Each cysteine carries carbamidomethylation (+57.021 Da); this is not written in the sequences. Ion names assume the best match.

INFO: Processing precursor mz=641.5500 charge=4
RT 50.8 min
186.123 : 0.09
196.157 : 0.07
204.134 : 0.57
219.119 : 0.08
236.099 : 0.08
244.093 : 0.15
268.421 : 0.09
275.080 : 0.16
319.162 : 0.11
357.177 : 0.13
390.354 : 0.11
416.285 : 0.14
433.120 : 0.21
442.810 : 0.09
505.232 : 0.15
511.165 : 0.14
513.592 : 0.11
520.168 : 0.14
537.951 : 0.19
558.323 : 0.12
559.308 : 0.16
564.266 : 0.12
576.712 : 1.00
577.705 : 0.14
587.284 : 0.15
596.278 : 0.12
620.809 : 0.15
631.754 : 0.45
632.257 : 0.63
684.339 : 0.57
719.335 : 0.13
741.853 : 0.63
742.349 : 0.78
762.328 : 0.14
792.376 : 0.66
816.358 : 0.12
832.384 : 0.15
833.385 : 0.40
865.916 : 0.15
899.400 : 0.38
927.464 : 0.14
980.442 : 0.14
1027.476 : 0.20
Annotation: 186.123: y2-18 | 204.134: y2 | 244.093: int(DGA) | 319.162: y3 | 357.177: int(DGAL) | 505.232: y4 | 558.323: b5 | 684.339: y12^2 | 719.335: b13^2 | 741.853: y13^2 | 742.349: y13^2 M+1 | 762.328: y6 | 792.376: y14^2 | 816.358: b7-17 | 833.385: b7 | 865.916: y15^2 | 899.400: y7 | 980.442: b8 | 1027.476: y8
Leading candidate: KTQTVCN[Deamidated]FTDGALVQHQEWDGK
Conf.: possible
Other contenders: KTQ[Deamidated]TVCNFTDGALVQHQEWDGK - possible
Protein: Fatty acid-binding protein 5 (FABP5, Q01469) | Protein positions: 82-103 | Neutral mass: 2562.171 Da

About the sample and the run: The sample analysed here came from Homo sapiens. Recorded for this sample: material: exosomes (extracellular vesicles) from AML blasts; clinical group: acute myeloid leukemia; method: LC-MS/MS, Q Exactive. Digestion was done with trypsin. Precursor fragmentation: HCD.